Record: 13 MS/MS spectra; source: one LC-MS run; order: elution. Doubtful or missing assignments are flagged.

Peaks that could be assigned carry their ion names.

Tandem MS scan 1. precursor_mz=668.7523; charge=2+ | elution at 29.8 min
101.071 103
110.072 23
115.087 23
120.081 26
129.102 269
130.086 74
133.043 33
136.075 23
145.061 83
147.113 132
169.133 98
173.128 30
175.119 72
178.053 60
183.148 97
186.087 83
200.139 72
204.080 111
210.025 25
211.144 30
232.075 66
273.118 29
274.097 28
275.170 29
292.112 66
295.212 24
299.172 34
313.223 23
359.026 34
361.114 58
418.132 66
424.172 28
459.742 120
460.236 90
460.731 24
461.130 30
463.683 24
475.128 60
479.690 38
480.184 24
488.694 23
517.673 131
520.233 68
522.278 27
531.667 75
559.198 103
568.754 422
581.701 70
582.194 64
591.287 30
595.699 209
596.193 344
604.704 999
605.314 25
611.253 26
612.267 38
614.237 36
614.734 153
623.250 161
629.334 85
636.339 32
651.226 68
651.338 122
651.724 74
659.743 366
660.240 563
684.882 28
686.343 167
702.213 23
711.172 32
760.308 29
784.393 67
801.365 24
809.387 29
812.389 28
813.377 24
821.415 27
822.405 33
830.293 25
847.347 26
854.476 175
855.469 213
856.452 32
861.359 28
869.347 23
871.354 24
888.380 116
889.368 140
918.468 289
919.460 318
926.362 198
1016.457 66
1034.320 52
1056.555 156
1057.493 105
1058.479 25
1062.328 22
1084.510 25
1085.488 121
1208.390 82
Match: unidentified

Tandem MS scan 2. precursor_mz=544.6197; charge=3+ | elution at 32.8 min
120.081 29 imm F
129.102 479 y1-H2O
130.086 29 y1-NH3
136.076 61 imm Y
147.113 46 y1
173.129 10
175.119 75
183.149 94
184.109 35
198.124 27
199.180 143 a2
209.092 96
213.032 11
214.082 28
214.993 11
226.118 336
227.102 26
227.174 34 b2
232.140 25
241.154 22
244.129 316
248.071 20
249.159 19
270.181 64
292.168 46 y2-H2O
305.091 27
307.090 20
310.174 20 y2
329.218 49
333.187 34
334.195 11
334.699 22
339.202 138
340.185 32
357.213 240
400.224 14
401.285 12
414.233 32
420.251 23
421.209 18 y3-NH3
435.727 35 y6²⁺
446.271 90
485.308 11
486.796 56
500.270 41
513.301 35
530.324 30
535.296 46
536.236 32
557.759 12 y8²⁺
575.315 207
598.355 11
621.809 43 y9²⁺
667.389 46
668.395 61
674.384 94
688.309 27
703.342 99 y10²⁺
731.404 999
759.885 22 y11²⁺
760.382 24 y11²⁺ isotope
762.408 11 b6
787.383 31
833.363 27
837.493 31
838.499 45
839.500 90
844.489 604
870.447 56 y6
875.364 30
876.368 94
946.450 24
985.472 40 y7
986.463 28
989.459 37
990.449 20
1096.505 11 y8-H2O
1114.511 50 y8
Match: IIYKEN(+0.98)ERFQYK (prob. 90%)
Formula: C76H114N18O22
Backbone bonds with an ion: 8 of 11
Stretches of unproven order: E7-Q10

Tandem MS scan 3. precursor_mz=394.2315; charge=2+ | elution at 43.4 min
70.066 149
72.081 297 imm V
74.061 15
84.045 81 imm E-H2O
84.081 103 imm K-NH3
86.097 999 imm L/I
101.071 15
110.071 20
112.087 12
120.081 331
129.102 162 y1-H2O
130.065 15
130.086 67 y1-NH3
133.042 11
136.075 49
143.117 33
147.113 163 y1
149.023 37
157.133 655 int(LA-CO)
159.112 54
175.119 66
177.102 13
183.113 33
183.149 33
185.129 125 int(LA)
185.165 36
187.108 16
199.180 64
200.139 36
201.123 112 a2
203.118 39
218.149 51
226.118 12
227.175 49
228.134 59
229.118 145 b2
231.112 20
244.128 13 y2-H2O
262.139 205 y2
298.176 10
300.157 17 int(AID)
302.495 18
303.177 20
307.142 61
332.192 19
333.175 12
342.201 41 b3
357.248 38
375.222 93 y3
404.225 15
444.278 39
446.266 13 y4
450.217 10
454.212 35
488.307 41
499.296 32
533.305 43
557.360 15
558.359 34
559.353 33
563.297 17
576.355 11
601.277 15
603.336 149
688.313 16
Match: EVLAIDK (prob. 60%); or ALDLLDK (prob. 20%); or other (prob. 20%)
More than one peptide fits the precursor and some of the fragments.

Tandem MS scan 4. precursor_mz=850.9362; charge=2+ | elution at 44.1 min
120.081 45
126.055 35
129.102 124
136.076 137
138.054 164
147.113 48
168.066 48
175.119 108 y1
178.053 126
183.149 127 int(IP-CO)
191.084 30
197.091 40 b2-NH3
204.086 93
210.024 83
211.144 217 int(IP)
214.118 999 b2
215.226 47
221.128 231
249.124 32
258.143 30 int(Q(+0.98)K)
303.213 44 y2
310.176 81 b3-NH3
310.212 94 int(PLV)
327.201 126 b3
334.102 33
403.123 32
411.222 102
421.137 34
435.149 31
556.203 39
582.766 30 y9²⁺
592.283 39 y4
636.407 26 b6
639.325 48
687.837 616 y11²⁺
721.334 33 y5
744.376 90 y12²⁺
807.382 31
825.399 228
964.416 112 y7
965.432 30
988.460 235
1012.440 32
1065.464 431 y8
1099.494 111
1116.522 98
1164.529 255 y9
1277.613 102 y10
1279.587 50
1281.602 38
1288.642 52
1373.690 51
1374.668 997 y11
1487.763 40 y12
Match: VNIPLVTNEEC(+57.02)Q(+0.98)KR (prob. 98%)
Formula: C71H121N21O25S
Backbone bonds with an ion: 10 of 13
Stretches of unproven order: V1-N2, N8-E9, C11-Q12

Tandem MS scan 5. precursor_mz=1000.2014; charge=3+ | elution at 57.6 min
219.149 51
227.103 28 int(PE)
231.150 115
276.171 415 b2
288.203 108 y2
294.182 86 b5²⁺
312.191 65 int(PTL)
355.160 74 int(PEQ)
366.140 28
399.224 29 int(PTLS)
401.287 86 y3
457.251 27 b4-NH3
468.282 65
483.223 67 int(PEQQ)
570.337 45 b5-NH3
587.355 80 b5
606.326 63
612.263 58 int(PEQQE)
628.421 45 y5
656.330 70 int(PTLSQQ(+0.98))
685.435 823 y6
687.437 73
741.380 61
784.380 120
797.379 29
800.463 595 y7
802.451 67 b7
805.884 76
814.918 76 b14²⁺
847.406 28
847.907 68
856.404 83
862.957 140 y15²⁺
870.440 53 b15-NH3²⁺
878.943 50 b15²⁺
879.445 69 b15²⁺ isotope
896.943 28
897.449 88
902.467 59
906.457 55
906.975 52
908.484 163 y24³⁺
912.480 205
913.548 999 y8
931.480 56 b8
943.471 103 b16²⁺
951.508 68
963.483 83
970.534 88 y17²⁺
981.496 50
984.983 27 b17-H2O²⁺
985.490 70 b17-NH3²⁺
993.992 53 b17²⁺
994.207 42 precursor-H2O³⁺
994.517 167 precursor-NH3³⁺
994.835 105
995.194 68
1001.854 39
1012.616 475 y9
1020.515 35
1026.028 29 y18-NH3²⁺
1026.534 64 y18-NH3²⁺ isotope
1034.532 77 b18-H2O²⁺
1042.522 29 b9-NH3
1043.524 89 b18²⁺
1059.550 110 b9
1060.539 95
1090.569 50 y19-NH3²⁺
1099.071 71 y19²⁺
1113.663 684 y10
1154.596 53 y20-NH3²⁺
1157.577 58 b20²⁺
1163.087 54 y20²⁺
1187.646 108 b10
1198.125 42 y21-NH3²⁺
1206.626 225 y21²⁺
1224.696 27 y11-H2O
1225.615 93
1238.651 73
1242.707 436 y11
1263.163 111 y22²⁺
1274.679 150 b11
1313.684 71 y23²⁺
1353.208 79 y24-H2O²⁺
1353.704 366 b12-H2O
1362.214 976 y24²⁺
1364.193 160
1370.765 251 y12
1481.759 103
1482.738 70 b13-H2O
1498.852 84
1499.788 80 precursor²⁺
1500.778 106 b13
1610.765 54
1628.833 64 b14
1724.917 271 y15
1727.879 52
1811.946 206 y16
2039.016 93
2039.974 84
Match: FKPTLSQQ(+0.98)QKSPEQQETVLDGNLIIR (prob. 85%); or FKPTLSQQQ(+0.98)KSPEQQETVLDGNLIIR (prob. 10%)
Too few site-determining ions to place the modification firmly.
Formula: C131H216N36O44
Backbone bonds with an ion: 21 of 25
Stretches of unproven order: F1-K2, P12-E13, N22-L23, I25-R26

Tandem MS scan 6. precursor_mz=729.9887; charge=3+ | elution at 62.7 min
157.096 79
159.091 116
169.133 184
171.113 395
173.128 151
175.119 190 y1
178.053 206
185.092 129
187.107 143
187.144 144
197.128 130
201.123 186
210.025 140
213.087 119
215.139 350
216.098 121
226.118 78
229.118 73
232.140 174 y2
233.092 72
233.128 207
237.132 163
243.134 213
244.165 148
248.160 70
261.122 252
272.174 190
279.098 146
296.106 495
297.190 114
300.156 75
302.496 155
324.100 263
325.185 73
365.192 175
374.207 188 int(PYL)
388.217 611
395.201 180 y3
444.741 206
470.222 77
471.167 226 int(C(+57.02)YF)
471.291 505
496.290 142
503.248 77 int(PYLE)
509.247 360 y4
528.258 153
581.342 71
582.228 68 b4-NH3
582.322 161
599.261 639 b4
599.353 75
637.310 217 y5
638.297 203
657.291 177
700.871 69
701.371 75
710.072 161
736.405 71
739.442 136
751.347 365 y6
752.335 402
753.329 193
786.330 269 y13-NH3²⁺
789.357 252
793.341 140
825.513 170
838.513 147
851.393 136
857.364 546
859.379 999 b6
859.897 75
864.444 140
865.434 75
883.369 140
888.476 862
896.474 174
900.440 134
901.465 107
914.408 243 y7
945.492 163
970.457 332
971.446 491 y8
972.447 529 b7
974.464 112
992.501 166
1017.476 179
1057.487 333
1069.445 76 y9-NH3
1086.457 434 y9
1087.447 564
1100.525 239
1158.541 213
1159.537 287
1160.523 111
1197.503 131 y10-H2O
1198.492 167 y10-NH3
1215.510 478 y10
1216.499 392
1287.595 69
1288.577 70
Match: KC(+57.02)YFPYLEN(+0.98)GYNQNYGR via the M+1 peak (prob. 90%)
Formula: C99H135N25O30S
Backbone bonds with an ion: 12 of 16
Stretches of unproven order: K1-F4, P5-Y6

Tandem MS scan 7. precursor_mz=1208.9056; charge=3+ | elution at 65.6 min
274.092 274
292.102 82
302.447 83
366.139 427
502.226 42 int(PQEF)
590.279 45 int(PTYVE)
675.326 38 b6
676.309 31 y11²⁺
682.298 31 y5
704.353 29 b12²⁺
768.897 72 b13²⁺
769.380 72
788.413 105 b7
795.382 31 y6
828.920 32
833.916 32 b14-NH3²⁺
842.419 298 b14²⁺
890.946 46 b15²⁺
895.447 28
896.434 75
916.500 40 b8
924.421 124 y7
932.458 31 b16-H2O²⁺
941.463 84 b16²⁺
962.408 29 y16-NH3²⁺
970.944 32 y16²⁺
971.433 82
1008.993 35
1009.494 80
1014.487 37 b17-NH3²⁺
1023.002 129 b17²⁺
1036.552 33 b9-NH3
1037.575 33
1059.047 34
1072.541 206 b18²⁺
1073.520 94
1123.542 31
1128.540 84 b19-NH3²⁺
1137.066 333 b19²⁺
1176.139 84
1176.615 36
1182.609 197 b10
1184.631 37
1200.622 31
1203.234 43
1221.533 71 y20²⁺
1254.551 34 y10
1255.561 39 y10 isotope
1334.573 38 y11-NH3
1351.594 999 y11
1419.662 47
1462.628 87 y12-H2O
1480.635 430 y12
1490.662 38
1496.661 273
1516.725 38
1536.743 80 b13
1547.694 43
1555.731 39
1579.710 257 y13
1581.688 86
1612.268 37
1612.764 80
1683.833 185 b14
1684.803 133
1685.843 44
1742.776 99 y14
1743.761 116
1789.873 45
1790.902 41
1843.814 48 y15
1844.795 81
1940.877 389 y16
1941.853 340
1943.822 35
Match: KLC(+57.02)MAALKHQ(+0.98)PQEFPTYVEPTNDEIC(+57.02)EAFR via the M+1 peak (prob. 90%)
Formula: C159H243N41O50S3
Backbone bonds with an ion: 16 of 29
Stretches of unproven order: K1-A6, H9-Q10, P11-Q12, T21-D23, C26-R30

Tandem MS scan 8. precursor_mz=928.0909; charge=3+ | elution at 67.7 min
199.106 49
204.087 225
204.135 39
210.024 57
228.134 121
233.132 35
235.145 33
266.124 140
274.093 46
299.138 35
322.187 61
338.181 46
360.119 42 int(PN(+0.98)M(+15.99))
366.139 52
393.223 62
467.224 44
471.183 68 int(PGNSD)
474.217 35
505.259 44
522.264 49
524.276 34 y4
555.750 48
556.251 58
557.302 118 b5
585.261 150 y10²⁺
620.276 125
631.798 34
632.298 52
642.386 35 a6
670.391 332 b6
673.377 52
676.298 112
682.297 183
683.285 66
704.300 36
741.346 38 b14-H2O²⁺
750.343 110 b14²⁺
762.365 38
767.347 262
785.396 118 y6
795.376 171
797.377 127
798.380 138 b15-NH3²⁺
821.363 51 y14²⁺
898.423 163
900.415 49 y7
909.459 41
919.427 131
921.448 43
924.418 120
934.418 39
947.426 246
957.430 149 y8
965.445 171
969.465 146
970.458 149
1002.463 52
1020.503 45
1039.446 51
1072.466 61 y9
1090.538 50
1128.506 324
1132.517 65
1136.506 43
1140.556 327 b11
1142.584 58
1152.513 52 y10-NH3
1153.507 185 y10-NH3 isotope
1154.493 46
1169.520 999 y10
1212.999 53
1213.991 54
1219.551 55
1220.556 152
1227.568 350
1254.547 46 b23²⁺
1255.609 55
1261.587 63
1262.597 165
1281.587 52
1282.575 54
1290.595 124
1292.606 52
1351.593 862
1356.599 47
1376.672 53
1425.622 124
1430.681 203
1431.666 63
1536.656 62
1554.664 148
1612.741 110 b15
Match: GRTLEIPGNSDPN(+0.98)M(+15.99)IPDGDFNSYVR via the M+1 peak (prob. 90%)
Formula: C118H181N33O43S
Backbone bonds with an ion: 11 of 24
Stretches of unproven order: G1-E5, P7-D11, P12-M14, F20-N21, S22-Y23, V24-R25

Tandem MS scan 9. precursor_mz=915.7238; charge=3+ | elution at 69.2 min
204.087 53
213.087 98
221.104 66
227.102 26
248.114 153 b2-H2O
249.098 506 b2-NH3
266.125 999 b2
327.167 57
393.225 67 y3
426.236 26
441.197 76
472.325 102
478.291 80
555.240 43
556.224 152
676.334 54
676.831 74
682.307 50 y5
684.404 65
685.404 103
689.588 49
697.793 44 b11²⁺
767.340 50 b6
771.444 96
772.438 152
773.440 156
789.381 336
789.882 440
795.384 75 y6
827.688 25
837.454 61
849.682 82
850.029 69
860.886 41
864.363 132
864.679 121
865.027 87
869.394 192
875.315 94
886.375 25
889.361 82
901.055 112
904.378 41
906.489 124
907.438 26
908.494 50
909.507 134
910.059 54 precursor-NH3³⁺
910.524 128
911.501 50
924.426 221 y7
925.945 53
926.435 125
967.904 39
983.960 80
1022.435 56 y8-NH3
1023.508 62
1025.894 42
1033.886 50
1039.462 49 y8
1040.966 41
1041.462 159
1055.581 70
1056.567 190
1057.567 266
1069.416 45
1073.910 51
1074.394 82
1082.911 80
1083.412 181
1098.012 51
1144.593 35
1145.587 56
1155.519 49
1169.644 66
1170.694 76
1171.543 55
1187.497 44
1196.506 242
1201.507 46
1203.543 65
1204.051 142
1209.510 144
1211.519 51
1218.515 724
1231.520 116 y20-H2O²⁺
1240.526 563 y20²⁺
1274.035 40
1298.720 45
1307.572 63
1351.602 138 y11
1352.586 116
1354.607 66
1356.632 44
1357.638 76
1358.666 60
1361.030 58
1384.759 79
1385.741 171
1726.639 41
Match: HQPQEFPTYVEPTNDEIC(+57.02)EAFR and a calcium ion in place of two protons (+37.947 Da), position not fixed by the fragments (prob. 40%); or other (prob. 60%)

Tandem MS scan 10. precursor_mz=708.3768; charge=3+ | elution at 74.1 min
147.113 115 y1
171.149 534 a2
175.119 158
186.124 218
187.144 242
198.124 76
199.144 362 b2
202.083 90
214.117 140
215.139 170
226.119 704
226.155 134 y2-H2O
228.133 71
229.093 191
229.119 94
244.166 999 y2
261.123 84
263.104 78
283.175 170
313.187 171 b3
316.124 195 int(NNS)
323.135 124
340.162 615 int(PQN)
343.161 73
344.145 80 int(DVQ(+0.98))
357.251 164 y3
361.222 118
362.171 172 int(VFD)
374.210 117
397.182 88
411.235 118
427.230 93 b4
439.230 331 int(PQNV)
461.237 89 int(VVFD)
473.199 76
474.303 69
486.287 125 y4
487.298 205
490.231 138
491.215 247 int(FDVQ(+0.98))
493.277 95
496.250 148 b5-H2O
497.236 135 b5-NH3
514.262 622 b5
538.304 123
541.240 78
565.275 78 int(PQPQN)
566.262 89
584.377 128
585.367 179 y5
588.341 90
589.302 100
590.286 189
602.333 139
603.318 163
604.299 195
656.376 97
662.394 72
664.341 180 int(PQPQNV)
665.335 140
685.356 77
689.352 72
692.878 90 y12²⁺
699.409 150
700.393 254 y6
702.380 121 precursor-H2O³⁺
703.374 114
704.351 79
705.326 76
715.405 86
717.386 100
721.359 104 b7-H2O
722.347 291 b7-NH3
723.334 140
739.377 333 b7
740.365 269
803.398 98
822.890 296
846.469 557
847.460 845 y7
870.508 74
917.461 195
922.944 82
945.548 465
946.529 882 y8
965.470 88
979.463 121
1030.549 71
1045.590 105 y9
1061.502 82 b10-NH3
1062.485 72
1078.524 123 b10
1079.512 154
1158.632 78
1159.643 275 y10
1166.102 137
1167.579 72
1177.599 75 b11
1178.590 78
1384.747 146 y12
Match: VVNNSPQPQNVVFDVQ(+0.98)IPK (prob. 98%)
Formula: C95H151N25O30
Backbone bonds with an ion: 15 of 18
Stretches of unproven order: P6-Q7, P8-Q9

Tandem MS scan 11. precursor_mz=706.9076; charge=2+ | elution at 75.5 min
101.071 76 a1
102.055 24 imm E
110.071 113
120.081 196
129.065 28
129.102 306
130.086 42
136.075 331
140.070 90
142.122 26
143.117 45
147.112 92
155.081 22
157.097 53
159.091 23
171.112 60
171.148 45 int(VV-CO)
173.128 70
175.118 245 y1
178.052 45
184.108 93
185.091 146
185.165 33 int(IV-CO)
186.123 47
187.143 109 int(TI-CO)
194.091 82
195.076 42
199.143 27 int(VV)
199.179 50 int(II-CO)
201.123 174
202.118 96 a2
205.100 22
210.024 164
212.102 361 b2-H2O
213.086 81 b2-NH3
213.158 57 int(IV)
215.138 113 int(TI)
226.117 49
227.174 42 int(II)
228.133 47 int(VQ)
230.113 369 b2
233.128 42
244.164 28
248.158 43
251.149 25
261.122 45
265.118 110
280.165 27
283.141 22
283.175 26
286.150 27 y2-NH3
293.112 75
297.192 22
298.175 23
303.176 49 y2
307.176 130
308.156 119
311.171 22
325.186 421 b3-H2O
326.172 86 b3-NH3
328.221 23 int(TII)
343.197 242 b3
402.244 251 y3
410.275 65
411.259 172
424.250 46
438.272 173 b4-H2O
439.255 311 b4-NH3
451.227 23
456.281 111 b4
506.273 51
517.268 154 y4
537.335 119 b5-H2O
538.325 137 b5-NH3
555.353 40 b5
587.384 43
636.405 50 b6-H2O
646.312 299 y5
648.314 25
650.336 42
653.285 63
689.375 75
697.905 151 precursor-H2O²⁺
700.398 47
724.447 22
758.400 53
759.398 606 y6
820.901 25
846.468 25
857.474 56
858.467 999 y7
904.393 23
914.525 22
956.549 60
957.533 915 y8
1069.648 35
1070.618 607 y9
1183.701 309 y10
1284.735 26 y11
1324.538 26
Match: QTIIVVLEN(+0.98)VQR (prob. 99%)
Formula: C62H109N17O20
Backbone bonds with an ion: 11 of 11
Stretches of unproven order: none

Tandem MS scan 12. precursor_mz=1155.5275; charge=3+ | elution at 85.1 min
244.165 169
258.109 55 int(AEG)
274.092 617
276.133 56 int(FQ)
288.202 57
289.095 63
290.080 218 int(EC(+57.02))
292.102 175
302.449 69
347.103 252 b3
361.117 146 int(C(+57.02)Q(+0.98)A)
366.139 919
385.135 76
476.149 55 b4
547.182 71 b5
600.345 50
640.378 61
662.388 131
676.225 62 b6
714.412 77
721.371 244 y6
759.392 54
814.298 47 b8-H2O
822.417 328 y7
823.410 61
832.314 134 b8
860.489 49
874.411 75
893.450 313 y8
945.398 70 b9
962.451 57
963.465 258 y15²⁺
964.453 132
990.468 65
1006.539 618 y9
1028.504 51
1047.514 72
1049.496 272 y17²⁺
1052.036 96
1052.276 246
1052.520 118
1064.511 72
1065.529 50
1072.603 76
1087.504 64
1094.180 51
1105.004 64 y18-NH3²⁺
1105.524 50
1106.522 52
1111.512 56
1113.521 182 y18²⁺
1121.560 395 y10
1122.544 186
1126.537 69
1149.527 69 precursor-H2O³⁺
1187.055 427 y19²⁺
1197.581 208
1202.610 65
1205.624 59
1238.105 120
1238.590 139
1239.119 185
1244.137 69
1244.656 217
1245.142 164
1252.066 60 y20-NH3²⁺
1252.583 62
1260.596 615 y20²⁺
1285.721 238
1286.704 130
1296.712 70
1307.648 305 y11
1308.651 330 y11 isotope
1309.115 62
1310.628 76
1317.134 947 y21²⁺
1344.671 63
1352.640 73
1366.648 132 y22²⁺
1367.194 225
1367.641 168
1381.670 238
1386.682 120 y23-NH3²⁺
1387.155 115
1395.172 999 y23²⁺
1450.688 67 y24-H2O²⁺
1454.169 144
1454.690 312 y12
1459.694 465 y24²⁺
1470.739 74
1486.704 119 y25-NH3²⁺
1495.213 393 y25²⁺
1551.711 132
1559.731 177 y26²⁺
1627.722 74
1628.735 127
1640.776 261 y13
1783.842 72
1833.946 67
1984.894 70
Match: GEC(+57.02)Q(+0.98)AEGVLFFQGDREWFWDLATGTMKER (prob. 99%)
Formula: C154H222N40O48S2
Backbone bonds with an ion: 19 of 28
Stretches of unproven order: G1-C3, G13-D14, R15-E16, G24-R29

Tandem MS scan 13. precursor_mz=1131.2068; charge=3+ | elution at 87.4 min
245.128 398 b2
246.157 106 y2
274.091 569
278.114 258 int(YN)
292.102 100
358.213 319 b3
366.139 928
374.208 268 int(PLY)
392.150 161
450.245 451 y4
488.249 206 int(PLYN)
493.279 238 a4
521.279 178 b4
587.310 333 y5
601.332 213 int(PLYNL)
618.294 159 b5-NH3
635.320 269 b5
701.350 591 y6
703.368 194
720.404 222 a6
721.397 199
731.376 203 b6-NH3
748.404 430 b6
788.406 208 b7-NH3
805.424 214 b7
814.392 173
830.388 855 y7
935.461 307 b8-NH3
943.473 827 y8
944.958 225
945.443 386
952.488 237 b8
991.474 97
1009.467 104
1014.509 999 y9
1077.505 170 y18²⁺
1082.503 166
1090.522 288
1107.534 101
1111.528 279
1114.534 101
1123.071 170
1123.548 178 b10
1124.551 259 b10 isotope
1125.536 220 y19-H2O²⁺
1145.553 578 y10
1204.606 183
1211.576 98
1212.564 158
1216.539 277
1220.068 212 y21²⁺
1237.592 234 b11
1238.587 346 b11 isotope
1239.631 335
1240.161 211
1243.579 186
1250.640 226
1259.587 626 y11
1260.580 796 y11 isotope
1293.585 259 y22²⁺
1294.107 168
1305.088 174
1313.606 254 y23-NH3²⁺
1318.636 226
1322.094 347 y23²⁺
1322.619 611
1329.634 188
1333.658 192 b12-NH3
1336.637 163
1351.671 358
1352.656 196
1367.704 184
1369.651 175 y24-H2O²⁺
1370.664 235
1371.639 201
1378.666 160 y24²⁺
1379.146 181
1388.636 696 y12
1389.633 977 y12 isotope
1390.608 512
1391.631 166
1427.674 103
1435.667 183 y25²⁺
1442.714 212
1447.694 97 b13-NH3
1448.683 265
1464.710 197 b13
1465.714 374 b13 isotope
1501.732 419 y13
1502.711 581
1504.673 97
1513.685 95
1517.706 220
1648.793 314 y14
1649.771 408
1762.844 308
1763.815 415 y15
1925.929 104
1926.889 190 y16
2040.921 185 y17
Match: FPLYNLGFGNNLNYN(+0.98)FLENMALENHGFAR via the M+1 peak (prob. 75%); or FPLYNLGFGN(+0.98)NLNYNFLEN(+0.98)MALENHGFAR (prob. 5%); or FPLYNLGFGNN(+0.98)LNYNFLEN(+0.98)MALENHGFAR (prob. 5%); or other (prob. 15%)

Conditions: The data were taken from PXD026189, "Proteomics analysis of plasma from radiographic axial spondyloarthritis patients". The sample originates from Homo sapiens. Plasma proteomics of biologic-naive axial spondyloarthritis patients before and during treatment with the TNF inhibitor adalimumab, sampled at baseline, day 3-5, week 2 and week 14. Patients were classified as responders or non-responders by ASAS20 at week 14 to find markers of treatment effect and response. Sample details: material: depleted plasma; treatment: adalimumab; clinical group: axial spondyloarthritis, non-responder. Cleavage enzyme: trypsin. Data acquired on Q Exactive HF.